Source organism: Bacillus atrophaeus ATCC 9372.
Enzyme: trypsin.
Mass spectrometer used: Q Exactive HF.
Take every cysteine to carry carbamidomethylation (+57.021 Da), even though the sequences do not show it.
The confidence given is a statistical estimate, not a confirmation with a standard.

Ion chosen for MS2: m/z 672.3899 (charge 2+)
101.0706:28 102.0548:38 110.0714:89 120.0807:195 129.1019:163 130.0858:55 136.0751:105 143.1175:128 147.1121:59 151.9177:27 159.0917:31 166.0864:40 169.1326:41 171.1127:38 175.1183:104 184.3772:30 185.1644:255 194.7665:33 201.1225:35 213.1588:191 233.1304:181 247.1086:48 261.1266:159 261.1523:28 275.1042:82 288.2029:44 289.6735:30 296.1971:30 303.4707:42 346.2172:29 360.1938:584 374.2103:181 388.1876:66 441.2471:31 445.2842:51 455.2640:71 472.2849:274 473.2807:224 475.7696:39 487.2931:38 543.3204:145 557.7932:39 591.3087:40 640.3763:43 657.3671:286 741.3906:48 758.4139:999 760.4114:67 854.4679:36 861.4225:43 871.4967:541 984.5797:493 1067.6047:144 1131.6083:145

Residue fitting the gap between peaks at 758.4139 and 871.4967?
The match is leucine or isoleucine (L/I): gap 113.0828, residue mass 113.0841.

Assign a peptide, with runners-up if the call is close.
LVM[Oxidation]LLTNAPSIR (very high, 99%)

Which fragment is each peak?
175.12 y1 | 288.20 y2 | 472.28 y4 | 543.32 y5 | 657.37 y6 | 758.41 y7 | 871.50 y8 | 984.58 y9 | 1131.61 y10 | 213.16 b2 | 360.19 b3 | 473.28 b4 | 741.39 y7-17 | 557.79 y10-17^2+ | 296.20 b3-64 | 455.26 b4-18 | 854.47 b8-18 | 185.16 a2 | 445.28 a4 | 201.12 int(SI) | 233.13 int(M[Oxidation]L-28) | 247.11 int(VM[Oxidation]) | 261.13 int(M[Oxidation]L) | 374.21 int(M[Oxidation]LL)

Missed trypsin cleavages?
Count: 0.